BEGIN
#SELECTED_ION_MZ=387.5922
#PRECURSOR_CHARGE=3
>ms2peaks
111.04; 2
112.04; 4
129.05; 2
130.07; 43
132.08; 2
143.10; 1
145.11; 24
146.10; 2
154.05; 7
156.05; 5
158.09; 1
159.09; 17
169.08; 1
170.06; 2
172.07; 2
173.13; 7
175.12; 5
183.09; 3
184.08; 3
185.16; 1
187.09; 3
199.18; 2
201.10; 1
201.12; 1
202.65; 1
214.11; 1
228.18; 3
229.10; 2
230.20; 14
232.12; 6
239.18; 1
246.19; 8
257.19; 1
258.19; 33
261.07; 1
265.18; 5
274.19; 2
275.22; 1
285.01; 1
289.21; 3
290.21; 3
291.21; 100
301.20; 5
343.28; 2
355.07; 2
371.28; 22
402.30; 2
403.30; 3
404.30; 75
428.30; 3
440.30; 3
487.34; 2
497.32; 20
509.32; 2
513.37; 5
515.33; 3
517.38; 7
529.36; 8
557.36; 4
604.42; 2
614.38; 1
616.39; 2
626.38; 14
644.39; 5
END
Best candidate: [iTRAQ4plex]-LLWSLLK[iTRAQ4plex] (confidence 98%)
Modifications: an iTRAQ 4-plex tag on the N-terminus and an iTRAQ 4-plex tag on K7; Error: -2.1 ppm; Source protein: Outer dynein arm-docking complex subunit 2 (Odad2, B2RY50); Residues: 835-841; Neutral mass: 1159.755 Da; Order not shown by the fragments: none
Identified fragments: 145.11 (whole tag), 159.09 (immonium W), 173.13 (int. SL-CO), 201.12 (int. SL), 202.65 (y2++), 230.20 (a1), 258.19 (b1), 274.19 (y1-NH3), 291.21 (y1), 343.28 (a2), 371.28 (b2), 404.30 (y2), 517.38 (y3), 529.36 (a3), 557.36 (b3), 604.42 (y4), 616.39 (a4), 626.38 (b4-H2O), 644.39 (b4)

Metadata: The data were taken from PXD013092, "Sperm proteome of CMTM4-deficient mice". The sample originates from Mus musculus. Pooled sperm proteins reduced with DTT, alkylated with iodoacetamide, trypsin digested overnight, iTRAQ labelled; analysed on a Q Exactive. Recorded for this sample: material: sperm; itraq mix: Cmtm4 knockout and wild type. The digest was prepared with trypsin. Instrument: Q Exactive.